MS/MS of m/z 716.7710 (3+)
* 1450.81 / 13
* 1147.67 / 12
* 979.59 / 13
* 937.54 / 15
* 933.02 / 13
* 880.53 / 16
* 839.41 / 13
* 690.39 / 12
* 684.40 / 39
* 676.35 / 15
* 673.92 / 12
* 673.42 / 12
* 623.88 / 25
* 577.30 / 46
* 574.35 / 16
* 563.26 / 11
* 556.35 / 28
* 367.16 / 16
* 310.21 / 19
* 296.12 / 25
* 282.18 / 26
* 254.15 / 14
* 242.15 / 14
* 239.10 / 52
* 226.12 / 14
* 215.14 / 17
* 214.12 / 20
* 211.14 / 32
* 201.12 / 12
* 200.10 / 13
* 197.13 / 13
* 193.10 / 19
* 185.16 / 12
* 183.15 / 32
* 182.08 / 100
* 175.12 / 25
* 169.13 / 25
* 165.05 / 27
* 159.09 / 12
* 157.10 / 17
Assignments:
| m/z | ion |
|---|---|
| 182.08 | y1 |
| 239.10 | y2 |
| 296.12 | y3 |
| 367.16 | y4 |
| 577.30 | y6 |
| 690.39 | y7 |
| 556.35 | b5 |
| 684.40 | b6 |
| 880.53 | b8 |
| 937.54 | b9 |
| 1147.67 | b11 |
| 574.35 | b11++ |
| 623.88 | b12++ |
| 673.42 | b13++ |
| 157.10 | internal VG |
| 169.13 | internal PV-CO |
| 183.15 | internal PL-CO |
| 197.13 | internal PV |
| 211.14 | internal PL |
| 226.12 | internal QP |
| 242.15 | internal QL |
| 254.15 | internal PVG |
| 282.18 | internal PLA |
| 310.21 | internal PLV |
| 673.92 | b13++ 13C |
Assignment: KSQLVQPVGPLVVLLPLAGGY
Match probability: 99%
PTMs: none
Monoisotopic mass: 2147.2718 Da
Error: +9.0 ppm
Bonds covered: 13 of 20
From protein: Proprotein convertase subtilisin/kexin type 9 (PCSK9, Q8NBP7)
Location: 273-293
Observed mass: 2147.291 Da
Peptide ends: one end was not made by the enzyme

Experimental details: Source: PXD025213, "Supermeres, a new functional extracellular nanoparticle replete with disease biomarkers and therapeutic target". Species sampled: Homo sapiens. The protein sample was treated with trypsin for digestion. Data were collected with HCD fragmentation on Q Exactive Plus.